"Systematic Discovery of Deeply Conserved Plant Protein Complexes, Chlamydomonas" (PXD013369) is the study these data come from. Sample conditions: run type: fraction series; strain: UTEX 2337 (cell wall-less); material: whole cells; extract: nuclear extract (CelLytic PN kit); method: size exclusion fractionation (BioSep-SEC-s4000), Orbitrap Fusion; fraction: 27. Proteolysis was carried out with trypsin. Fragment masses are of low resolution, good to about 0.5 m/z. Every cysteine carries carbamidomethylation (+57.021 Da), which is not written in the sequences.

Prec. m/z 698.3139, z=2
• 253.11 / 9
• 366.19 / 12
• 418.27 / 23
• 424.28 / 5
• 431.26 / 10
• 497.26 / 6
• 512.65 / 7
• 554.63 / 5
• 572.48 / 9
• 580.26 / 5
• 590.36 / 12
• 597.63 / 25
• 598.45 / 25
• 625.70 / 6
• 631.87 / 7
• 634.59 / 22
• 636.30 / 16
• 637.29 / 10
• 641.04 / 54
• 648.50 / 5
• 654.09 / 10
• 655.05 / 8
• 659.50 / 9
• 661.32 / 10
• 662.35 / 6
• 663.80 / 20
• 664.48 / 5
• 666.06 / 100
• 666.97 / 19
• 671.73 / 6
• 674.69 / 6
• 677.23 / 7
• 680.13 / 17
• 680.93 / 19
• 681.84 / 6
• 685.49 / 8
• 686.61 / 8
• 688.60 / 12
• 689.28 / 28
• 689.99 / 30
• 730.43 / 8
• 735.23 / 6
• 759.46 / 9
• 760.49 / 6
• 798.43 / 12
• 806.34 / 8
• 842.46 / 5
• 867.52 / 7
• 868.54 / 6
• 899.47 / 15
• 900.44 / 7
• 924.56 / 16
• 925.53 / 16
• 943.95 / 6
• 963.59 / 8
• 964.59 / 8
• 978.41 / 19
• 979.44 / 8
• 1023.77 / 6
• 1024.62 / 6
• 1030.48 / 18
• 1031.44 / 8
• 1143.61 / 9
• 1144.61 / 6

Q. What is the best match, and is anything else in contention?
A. DHLMTHAGDWGR, probability 99%

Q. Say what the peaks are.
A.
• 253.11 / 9 [b2]
• 366.19 / 12 [b3]
• 418.27 / 23 [y3]
• 424.28 / 5 [unassigned]
• 431.26 / 10 [unassigned]
• 497.26 / 6 [b4]
• 512.65 / 7 [unassigned]
• 554.63 / 5 [unassigned]
• 572.48 / 9 [y10(2+)]
• 580.26 / 5 [b5-H2O]
• 590.36 / 12 [y5]
• 597.63 / 25 [unassigned]
• 598.45 / 25 [unassigned]
• 625.70 / 6 [unassigned]
• 631.87 / 7 [y11-H2O(2+)]
• 634.59 / 22 [unassigned]
• 636.30 / 16 [unassigned]
• 637.29 / 10 [unassigned]
• 641.04 / 54 [y11(2+)]
• 648.50 / 5 [unassigned]
• 654.09 / 10 [unassigned]
• 655.05 / 8 [unassigned]
• 659.50 / 9 [unassigned]
• 661.32 / 10 [y6]
• 662.35 / 6 [unassigned]
• 663.80 / 20 [unassigned]
• 664.48 / 5 [unassigned]
• 666.06 / 100 [unassigned]
• 666.97 / 19 [unassigned]
• 671.73 / 6 [unassigned]
• 674.69 / 6 [unassigned]
• 677.23 / 7 [unassigned]
• 680.13 / 17 [unassigned]
• 680.93 / 19 [unassigned]
• 681.84 / 6 [unassigned]
• 685.49 / 8 [unassigned]
• 686.61 / 8 [unassigned]
• 688.60 / 12 [unassigned]
• 689.28 / 28 [precursor-H2O(2+)]
• 689.99 / 30 [unassigned]
• 730.43 / 8 [unassigned]
• 735.23 / 6 [b6]
• 759.46 / 9 [unassigned]
• 760.49 / 6 [unassigned]
• 798.43 / 12 [y7]
• 806.34 / 8 [b7]
• 842.46 / 5 [unassigned]
• 867.52 / 7 [unassigned]
• 868.54 / 6 [unassigned]
• 899.47 / 15 [y8]
• 900.44 / 7 [y8 13C]
• 924.56 / 16 [unassigned]
• 925.53 / 16 [unassigned]
• 943.95 / 6 [unassigned]
• 963.59 / 8 [unassigned]
• 964.59 / 8 [unassigned]
• 978.41 / 19 [b9]
• 979.44 / 8 [b9 13C]
• 1023.77 / 6 [unassigned]
• 1024.62 / 6 [unassigned]
• 1030.48 / 18 [y9]
• 1031.44 / 8 [y9 13C]
• 1143.61 / 9 [y10]
• 1144.61 / 6 [y10 13C]

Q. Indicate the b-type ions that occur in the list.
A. b2, b3, b4, b6, b7 and b9.

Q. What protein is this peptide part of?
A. EGF-like domain-containing protein (CHLRE_11g483400v5, A0A2K3D8X4), residues 325 to 336.